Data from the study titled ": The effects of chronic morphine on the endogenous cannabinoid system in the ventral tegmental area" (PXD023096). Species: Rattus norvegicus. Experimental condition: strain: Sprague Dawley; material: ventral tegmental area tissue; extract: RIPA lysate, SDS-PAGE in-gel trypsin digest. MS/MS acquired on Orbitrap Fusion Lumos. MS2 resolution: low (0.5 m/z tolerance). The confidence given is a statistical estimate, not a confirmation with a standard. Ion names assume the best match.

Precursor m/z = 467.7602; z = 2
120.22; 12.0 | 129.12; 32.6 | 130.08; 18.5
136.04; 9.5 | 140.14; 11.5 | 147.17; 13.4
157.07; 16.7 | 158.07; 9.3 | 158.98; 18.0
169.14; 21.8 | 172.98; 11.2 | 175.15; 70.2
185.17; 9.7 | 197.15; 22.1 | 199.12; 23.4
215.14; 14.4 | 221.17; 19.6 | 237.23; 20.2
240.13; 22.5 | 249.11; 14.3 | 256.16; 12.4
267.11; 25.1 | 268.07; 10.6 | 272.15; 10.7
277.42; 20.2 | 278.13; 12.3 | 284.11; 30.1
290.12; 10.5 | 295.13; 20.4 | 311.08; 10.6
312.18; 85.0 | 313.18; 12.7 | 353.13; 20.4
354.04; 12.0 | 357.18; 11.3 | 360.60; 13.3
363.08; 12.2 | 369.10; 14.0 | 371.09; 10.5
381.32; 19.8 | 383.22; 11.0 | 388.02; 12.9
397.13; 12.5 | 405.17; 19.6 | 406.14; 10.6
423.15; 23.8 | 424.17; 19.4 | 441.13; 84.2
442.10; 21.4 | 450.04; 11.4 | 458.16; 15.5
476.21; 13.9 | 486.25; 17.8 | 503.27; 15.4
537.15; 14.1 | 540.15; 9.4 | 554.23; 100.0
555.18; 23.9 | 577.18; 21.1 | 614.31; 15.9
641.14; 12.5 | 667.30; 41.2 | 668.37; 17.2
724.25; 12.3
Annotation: 175.15 [y1 +R] | 312.18 [y2 +H] | 441.13 [y3 +E] | 554.23 [y4 +L] | 667.30 [y5 +L] | 169.14 [b2 +(-17.03)-QG] | 381.32 [b4 +VL] | 157.07 [y1-H2O] | 476.21 [b5-H2O] | 240.13 [a3] | 442.10 [y3 isotope] | 555.18 [y4 isotope] | 668.37 [y5 isotope]
Best candidate: (-17.03)-QGVLLEHR
Estimated probability: 99%
Formula: C41H67N13O12; Calculated mass: 933.5032 Da; Explained intensity: 41%; Cleavages seen: 6 of 7; Organism: Rattus norvegicus; Neutral mass: 933.506 Da